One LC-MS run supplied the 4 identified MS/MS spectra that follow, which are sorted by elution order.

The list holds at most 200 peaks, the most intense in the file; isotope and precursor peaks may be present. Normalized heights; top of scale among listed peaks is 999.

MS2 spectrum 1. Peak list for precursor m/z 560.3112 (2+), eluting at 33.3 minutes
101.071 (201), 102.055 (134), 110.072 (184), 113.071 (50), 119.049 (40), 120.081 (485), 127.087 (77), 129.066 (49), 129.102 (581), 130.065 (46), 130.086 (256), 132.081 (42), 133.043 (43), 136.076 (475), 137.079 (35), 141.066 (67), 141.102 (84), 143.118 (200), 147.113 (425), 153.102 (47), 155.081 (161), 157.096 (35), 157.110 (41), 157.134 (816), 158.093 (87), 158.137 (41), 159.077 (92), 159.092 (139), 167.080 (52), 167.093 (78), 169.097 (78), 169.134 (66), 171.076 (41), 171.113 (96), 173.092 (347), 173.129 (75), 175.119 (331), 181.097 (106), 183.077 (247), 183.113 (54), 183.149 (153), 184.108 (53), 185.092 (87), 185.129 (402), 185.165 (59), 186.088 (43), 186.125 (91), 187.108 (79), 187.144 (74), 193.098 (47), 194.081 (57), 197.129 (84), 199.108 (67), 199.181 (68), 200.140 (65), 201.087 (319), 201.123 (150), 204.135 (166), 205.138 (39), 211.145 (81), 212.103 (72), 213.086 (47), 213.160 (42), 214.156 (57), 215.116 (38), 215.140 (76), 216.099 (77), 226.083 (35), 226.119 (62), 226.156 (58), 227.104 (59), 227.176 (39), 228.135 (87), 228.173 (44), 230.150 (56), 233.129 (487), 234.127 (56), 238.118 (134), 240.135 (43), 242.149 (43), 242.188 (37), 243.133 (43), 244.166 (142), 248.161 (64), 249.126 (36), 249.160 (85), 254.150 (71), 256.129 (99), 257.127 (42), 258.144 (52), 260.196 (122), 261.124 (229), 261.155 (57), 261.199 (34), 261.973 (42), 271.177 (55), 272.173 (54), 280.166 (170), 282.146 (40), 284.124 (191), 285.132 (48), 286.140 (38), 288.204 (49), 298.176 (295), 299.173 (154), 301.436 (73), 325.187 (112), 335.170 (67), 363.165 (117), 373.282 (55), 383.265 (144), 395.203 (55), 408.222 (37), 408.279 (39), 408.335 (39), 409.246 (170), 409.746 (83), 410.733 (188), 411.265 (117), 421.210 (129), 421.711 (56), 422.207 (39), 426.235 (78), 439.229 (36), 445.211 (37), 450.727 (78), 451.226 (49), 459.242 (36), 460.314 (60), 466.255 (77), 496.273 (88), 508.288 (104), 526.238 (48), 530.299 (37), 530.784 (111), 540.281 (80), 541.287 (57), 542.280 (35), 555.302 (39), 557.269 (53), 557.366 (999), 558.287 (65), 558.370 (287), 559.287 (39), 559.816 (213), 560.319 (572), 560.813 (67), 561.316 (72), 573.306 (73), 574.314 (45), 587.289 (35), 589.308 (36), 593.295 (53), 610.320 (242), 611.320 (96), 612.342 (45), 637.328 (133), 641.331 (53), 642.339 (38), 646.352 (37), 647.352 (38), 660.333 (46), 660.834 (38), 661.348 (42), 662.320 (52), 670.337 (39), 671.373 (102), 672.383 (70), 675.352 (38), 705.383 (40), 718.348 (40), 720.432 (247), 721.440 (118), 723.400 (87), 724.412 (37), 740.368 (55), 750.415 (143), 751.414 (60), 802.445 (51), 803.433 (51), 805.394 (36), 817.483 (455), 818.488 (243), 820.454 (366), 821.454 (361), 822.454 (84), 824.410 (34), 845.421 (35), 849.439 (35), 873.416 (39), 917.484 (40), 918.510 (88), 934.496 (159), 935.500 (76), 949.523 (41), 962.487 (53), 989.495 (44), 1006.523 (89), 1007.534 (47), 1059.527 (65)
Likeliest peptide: LGQALELGYR
Est. probability: 90%
Modified residues: none; Theoretical neutral mass: 1118.6084 Da; Matched intensity: 12%; Protein: Aldehyde dehydrogenase family 16 member A1 (ALDH16A1, A0A9L0TI87)
Fragment ions: 175.119 -> y1, 395.203 -> y3, 508.288 -> y4, 637.328 -> y5, 750.415 -> y6, 1006.523 -> y9, 171.113 -> b2, 299.173 -> b3, 158.093 -> y1-NH3, 466.255 -> y8-H2O++, 153.102 -> b2-H2O, 282.146 -> b3-NH3, 143.118 -> a2, 271.177 -> a3, 101.071 -> imm Q, 102.055 -> imm E, 136.076 -> imm Y, 137.079 -> imm Y M+1, 751.414 -> y6 M+1, 1007.534 -> y9 M+1
Likely also present: EATPYPSLIK (2+, m/z 559.81): 147.113 -> y1, 201.087 -> b2, 260.196 -> y2, 373.282 -> y3, 460.314 -> y4, 557.366 -> y5, 720.432 -> y6, 817.483 -> y7

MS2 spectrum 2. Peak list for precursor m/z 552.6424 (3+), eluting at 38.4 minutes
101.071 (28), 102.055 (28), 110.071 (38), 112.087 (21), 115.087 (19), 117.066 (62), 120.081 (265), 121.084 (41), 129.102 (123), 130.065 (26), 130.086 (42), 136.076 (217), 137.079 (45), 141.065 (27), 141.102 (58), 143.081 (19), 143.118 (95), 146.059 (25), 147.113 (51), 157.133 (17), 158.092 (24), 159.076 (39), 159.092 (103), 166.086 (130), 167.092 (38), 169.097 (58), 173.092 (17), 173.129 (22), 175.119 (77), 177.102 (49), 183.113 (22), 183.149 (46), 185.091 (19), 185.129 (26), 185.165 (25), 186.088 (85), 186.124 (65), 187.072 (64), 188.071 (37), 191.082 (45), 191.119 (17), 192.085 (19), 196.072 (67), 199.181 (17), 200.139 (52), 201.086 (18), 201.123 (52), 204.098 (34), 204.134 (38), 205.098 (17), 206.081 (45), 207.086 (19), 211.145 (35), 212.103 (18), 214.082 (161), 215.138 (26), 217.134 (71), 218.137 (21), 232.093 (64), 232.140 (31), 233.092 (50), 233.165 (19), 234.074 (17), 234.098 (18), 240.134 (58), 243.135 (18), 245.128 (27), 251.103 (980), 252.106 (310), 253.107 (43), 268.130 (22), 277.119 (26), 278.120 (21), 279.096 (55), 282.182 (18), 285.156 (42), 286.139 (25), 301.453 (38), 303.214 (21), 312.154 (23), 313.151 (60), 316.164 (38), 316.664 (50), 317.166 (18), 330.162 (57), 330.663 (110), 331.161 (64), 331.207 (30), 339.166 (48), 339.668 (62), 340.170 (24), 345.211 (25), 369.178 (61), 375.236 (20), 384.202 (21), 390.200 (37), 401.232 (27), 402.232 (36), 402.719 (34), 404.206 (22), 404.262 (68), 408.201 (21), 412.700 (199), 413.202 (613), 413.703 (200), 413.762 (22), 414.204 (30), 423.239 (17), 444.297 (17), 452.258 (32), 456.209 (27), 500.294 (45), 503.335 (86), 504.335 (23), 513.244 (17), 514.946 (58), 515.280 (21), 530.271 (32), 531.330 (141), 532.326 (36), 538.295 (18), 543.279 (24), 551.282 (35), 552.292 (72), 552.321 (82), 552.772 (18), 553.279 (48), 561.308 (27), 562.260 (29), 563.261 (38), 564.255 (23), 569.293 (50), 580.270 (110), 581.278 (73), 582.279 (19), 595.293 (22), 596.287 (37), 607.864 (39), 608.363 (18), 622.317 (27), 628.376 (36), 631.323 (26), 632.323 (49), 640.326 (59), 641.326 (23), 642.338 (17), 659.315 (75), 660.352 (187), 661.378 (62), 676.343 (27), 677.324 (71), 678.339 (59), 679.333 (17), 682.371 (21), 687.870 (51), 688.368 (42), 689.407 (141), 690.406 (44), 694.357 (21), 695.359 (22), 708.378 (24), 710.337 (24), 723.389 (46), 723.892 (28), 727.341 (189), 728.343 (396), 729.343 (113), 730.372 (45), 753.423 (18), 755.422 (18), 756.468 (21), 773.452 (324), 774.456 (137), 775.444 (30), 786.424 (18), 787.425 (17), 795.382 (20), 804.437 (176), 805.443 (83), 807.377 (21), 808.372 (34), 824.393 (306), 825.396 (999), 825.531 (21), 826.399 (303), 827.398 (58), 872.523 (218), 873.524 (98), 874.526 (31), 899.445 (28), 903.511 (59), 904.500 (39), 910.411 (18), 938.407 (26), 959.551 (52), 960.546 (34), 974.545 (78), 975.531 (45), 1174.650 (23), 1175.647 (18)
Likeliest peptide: LPAAESLAVDWVTRK
Est. probability: 90%
Modified residues: none; Theoretical neutral mass: 1654.9043 Da; Matched intensity: 13%; Protein: Low-density lipoprotein receptor-related protein 2 (LRP2, F6ZGI6)
Fragment ions: 147.113 -> y1, 303.214 -> y2, 404.262 -> y3, 503.335 -> y4, 689.407 -> y5, 345.211 -> y5++, 804.437 -> y6, 402.719 -> y6++, 903.511 -> y7, 452.258 -> y7++, 974.545 -> y8, 1174.650 -> y10, 687.870 -> y12++, 723.389 -> y13++, 514.946 -> y14+++, 211.145 -> b2, 282.182 -> b3, 569.293 -> b6, 682.371 -> b7, 753.423 -> b8, 755.422 -> b14++, 129.102 -> y1-H2O, 130.086 -> y1-NH3, 786.424 -> y6-H2O, 183.149 -> a2, 102.055 -> imm E, 112.087 -> imm R-NH3, 159.092 -> imm W, 504.335 -> y4 M+1, 515.280 -> y14+++ M+1, 688.368 -> y12++ M+1, 690.406 -> y5 M+1, 723.892 -> y13++ M+1, 787.425 -> y6-H2O M+1, 805.443 -> y6 M+1, 1175.647 -> y10 M+1

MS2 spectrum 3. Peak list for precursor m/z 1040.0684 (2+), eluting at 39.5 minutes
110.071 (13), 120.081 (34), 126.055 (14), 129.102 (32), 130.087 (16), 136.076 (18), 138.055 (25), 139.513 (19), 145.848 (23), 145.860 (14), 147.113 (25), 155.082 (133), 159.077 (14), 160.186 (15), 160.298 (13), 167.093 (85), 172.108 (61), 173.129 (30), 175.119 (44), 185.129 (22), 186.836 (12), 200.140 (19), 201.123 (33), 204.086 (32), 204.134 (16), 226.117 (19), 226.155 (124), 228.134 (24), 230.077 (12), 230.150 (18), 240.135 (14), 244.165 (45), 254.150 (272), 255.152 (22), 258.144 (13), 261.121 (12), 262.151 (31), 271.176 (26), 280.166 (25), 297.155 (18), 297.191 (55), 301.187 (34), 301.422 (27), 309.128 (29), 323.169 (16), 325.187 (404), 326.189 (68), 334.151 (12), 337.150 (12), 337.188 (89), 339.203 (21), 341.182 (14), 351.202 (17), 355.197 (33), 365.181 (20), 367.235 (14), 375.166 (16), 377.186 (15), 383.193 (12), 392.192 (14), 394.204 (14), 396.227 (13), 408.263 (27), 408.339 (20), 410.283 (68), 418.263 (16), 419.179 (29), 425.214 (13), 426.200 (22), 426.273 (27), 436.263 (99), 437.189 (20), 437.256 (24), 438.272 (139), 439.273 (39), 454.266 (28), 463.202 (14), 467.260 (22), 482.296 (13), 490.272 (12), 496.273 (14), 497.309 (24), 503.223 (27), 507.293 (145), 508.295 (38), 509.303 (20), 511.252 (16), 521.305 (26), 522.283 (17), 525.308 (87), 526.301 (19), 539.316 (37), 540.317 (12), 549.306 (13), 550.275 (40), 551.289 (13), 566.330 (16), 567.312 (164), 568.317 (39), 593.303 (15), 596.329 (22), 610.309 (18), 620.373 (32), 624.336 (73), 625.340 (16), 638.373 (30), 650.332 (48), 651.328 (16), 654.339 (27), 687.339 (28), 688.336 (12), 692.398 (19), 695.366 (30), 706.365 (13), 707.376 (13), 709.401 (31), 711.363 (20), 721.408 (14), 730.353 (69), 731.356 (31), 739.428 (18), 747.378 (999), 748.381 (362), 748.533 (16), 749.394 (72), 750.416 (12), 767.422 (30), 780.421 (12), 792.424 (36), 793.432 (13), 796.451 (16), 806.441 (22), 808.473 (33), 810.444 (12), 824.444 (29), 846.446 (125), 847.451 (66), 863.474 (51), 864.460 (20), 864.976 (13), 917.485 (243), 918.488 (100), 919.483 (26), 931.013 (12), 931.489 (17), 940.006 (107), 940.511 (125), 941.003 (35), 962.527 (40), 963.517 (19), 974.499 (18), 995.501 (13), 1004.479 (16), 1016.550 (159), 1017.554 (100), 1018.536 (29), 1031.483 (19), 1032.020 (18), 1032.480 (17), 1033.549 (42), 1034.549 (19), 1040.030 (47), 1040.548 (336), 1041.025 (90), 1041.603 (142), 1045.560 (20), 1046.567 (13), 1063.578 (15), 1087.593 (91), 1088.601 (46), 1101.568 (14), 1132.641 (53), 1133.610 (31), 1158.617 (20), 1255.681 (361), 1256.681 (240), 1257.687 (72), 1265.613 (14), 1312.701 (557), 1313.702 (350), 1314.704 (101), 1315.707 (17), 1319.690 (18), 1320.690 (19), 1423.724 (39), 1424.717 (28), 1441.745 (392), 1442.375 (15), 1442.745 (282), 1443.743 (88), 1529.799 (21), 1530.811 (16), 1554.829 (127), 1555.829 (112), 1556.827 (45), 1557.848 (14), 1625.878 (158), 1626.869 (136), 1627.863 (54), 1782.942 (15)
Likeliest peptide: SLPGVAIEGPAAVAVPGPAYSR
Est. probability: 99%
Modified residues: none; Theoretical neutral mass: 2078.1160 Da; Matched intensity: 70%; Protein: Heat shock protein beta-1 (HSPB1, A0A3Q2GTN6)
Fragment ions: 175.119 -> y1, 262.151 -> y2, 425.214 -> y3, 593.303 -> y5, 650.332 -> y6, 747.378 -> y7, 846.446 -> y8, 917.485 -> y9, 1016.550 -> y10, 1087.593 -> y11, 1158.617 -> y12, 1255.681 -> y13, 1312.701 -> y14, 1441.745 -> y15, 1554.829 -> y16, 1625.878 -> y17, 940.006 -> y20++, 201.123 -> b2, 355.197 -> b4, 454.266 -> b5, 525.308 -> b6, 824.444 -> b9, 1063.578 -> b12, 730.353 -> y7-NH3, 1423.724 -> y15-H2O, 931.489 -> y20-NH3++, 280.166 -> b3-H2O, 337.188 -> b4-H2O, 507.293 -> b6-H2O, 620.373 -> b7-H2O, 806.441 -> b9-H2O, 1045.560 -> b12-H2O, 173.129 -> a2, 426.273 -> a5, 497.309 -> a6, 796.451 -> a9, 155.082 -> internal PG, 185.129 -> internal AI, 226.117 -> internal GPA, 228.134 -> internal GVA, 240.135 -> internal PAA, 254.150 -> internal PGV, 297.155 -> internal GPAA, 323.169 -> internal PGPA, 325.187 -> internal PGVA, 339.203 -> internal PAAV, 351.202 -> internal VPGP, 367.235 -> internal LPGV, 438.272 -> internal PGVAI, 567.312 -> internal PGVAIE, 136.076 -> imm Y, 255.152 -> internal PGV M+1, 326.189 -> internal PGVA M+1, 439.273 -> internal PGVAI M+1, 508.295 -> b6-H2O M+1, 568.317 -> internal PGVAIE M+1, 731.356 -> y7-NH3 M+1, 748.381 -> y7 M+1, 847.451 -> y8 M+1, 918.488 -> y9 M+1, 919.483 -> y9 M+2, 940.511 -> y20++ M+1, 1017.554 -> y10 M+1, 1046.567 -> b12-H2O M+1, 1088.601 -> y11 M+1, 1256.681 -> y13 M+1, 1257.687 -> y13 M+2, 1313.702 -> y14 M+1, 1314.704 -> y14 M+2, 1315.707 -> y14 M+3, 1424.717 -> y15-H2O M+1, 1442.745 -> y15 M+1, 1443.743 -> y15 M+2, 1555.829 -> y16 M+1, 1556.827 -> y16 M+2, 1626.869 -> y17 M+1, 1627.863 -> y17 M+2

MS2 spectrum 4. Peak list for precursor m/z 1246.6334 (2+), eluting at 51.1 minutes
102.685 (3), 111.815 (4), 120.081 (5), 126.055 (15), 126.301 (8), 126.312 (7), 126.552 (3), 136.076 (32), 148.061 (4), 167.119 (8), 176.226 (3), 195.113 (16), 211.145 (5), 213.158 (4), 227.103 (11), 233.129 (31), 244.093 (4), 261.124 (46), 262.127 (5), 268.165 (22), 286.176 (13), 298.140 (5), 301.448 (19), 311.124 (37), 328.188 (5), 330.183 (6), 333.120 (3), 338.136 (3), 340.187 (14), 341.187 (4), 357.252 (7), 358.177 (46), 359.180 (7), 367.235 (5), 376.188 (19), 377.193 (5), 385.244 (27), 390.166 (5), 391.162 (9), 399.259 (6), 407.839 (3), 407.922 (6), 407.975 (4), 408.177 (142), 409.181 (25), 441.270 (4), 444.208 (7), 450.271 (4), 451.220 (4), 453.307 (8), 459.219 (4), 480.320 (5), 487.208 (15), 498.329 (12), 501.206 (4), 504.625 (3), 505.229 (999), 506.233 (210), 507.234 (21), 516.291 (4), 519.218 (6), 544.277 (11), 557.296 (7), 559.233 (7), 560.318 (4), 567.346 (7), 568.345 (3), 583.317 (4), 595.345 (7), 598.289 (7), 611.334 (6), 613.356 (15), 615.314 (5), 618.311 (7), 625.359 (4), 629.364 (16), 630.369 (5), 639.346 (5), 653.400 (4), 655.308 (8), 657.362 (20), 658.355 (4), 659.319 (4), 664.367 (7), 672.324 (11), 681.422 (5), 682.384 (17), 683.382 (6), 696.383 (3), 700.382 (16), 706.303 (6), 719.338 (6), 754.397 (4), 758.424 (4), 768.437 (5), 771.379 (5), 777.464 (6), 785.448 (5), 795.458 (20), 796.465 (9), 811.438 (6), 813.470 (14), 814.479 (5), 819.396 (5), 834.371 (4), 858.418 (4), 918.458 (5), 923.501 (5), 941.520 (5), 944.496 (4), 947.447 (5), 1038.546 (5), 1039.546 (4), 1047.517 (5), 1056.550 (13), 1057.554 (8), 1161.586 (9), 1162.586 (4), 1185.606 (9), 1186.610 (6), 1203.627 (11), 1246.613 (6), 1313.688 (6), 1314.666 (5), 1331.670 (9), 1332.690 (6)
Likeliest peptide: ATLVLDSLQDFQPELFGLPPYE
Est. probability: 99%
Modified residues: none; Theoretical neutral mass: 2491.2523 Da; Matched intensity: 83%; Protein: Pseudouridine-5'-phosphatase (PUDP, A0A3Q2IC83)
Fragment ions: 148.061 -> y1, 311.124 -> y2, 408.177 -> y3, 505.229 -> y4, 618.311 -> y5, 1161.586 -> y10, 286.176 -> b3, 385.244 -> b4, 498.329 -> b5, 613.356 -> b6, 700.382 -> b7, 813.470 -> b8, 1056.550 -> b10, 1203.627 -> b11, 390.166 -> y3-H2O, 268.165 -> b3-H2O, 367.235 -> b4-H2O, 480.320 -> b5-H2O, 595.345 -> b6-H2O, 682.384 -> b7-H2O, 795.458 -> b8-H2O, 1038.546 -> b10-H2O, 1185.606 -> b11-H2O, 1314.666 -> b12-NH3, 357.252 -> a4, 167.119 -> internal PP-CO, 195.113 -> internal PP, 211.145 -> internal LP, 213.158 -> internal LV, 227.103 -> internal PE, 233.129 -> internal PY-CO, 244.093 -> internal QD, 261.124 -> internal PY, 328.188 -> internal VLD, 340.187 -> internal PEL, 358.177 -> internal PPY, 391.162 -> internal QDF, 441.270 -> internal LVLD, 444.208 -> internal DSLQ, 519.218 -> internal QDFQ, 544.277 -> internal PELFG, 657.362 -> internal PELFGL, 120.081 -> imm F, 136.076 -> imm Y, 262.127 -> internal PY M+1, 341.187 -> internal PEL M+1, 359.180 -> internal PPY M+1, 409.181 -> y3 M+1, 506.233 -> y4 M+1, 507.234 -> y4 M+2, 683.382 -> b7-H2O M+1, 796.465 -> b8-H2O M+1, 814.479 -> b8 M+1, 1039.546 -> b10-H2O M+1, 1057.554 -> b10 M+1, 1162.586 -> y10 M+1, 1186.610 -> b11-H2O M+1

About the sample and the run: Organism of origin: Equus caballus. The study examines how the proteome and transcriptome of the equine embryo change during maternal recognition of pregnancy. Embryos were collected by uterine flushing from mares on days 10 to 13 after ovulation, and proteins were compared mainly between small (≤5 mm) and large (≥7 mm) embryos. Sample conditions: material: embryo (conceptus). The digest was prepared with trypsin. Instrument: Q Exactive HF; fragmentation: HCD.